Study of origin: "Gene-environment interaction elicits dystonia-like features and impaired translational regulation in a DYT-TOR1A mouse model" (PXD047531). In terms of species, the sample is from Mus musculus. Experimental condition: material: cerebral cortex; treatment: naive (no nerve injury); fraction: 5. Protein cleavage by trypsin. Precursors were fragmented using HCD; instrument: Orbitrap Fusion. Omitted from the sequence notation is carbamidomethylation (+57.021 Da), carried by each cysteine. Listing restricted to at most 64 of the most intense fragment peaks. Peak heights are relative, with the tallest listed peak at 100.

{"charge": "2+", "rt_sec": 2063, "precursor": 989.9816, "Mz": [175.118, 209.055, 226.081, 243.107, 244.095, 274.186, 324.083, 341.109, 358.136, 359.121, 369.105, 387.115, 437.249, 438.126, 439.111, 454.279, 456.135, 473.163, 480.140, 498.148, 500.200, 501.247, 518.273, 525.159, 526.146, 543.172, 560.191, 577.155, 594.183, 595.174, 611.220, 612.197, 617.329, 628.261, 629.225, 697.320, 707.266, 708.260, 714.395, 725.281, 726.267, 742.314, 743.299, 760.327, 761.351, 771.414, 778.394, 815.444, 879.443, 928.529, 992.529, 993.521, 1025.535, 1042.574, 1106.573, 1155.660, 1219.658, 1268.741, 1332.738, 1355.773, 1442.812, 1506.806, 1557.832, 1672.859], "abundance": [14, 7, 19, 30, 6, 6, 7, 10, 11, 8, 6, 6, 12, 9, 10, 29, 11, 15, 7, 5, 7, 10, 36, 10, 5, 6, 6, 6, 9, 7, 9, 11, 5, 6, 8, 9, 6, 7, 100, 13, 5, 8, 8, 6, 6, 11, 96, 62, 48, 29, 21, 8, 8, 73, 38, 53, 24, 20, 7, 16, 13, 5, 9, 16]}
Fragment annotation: y1+ at 175.12; b2-NH3+ at 226.08; b2+ at 243.11; internal QD at 244.10; y2+ at 274.19; b3-NH3+ at 341.11; b3+ at 358.14; internal QDD at 359.12; y4-CH4SO+ at 454.28; b4-NH3+ at 456.14; b4+ at 473.16; y4-NH3+ at 501.25; y4+ at 518.27; b5-NH3+ at 543.17; b5+ at 560.19; b6-H2O+ at 629.23; y6-CH4SO+ at 714.40; b7-H2O+ at 742.31; b7-NH3+ at 743.30; y6-NH3+ at 761.35; y6+ at 778.39; y7-CH4SO+ at 815.44; y7+ at 879.44; y8-CH4SO+ at 928.53; y8+ at 992.53; y9-CH4SO+ at 1042.57; y9+ at 1106.57; y10-CH4SO+ at 1155.66; y10+ at 1219.66; y11-CH4SO+ at 1268.74; y11+ at 1332.74; y12-CH4SO+ at 1355.77; y13-CH4SO+ at 1442.81; y13+ at 1506.81; y14-CH4SO+ at 1557.83; y15-CH4SO+ at 1672.86
Best candidate: NQDDSSLLNLTPYPM[Oxidation]VR, probability 0.99
Modifications: oxidation on M15
Theoretical neutral mass: 1977.9466 Da
Protein: Regulator of G-protein signaling 7-binding protein (Rgs7bp, Q8BQP9)
Residues: 226-242
Neutral mass: 1977.949 Da